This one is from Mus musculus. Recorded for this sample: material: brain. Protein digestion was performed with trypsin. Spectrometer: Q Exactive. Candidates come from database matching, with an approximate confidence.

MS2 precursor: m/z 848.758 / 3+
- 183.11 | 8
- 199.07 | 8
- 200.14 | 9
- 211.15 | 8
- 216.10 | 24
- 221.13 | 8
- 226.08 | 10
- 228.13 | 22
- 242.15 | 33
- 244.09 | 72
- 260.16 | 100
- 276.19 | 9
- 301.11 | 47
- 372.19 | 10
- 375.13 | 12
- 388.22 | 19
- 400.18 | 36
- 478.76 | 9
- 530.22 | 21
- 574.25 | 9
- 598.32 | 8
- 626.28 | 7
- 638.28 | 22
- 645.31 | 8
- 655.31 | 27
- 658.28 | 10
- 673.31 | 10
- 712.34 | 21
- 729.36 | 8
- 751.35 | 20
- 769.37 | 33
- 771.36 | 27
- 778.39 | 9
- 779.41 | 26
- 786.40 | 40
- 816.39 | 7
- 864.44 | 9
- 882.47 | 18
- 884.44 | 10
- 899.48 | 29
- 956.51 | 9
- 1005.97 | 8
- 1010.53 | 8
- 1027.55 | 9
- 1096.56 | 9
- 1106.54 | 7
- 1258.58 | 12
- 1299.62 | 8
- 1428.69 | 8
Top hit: NEGVSSVLLGASNAEQLMENIGAIQ (almost certain)
Chemical formula: C106H178N30O40S; Calculated mass: 2543.2537 Da; Backbone bonds with an ion: 12 of 24; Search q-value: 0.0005; Protein match: Voltage-gated potassium channel subunit beta-2 (Kcnab2, P62482); Position in protein: 314-338; Taxon: Mus musculus; Peptide ends: one end was not made by the enzyme; Stretches of unproven order: N1-E2, S12-E15, Q16-I21, G22-A23, I24-Q25
Peak assignments: [(200.14, "int(NI-CO)"), (216.10, "a2+"), (226.08, "b2-H2O+"), (228.13, "int(NI)"), (242.15, "y2-H2O+"), (244.09, "b2+"), (260.16, "y2+"), (301.11, "b3+"), (372.19, "a4+"), (375.13, "int(MEN)"), (388.22, "y4+"), (400.18, "b4+"), (574.25, "b6+"), (598.32, "y6-NH3+"), (655.31, "b7-H2O+"), (673.31, "b7+"), (769.37, "b8-NH3+"), (786.40, "b8+"), (882.47, "b9-NH3+"), (899.48, "b9+"), (956.51, "b10+"), (1010.53, "b11-NH3+"), (1027.55, "b11+"), (1096.56, "b12-H2O+"), (1299.62, "y12-NH3+"), (1428.69, "b15+")]